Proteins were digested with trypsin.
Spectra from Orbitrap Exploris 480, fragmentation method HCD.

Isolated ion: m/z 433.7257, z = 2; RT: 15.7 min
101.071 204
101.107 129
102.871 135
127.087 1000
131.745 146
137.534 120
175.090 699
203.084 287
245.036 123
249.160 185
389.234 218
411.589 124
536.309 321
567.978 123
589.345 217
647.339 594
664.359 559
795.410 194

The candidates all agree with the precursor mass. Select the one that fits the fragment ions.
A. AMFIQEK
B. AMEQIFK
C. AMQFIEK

C.

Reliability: 0.99
Fragment assignments: Imm-Q 101.071, Imm-K 101.107, a_2 175.090, b_2 203.084, y_3 389.234, y_4 536.309, y_5-NH3 647.339, y_5 664.359, y_6 795.410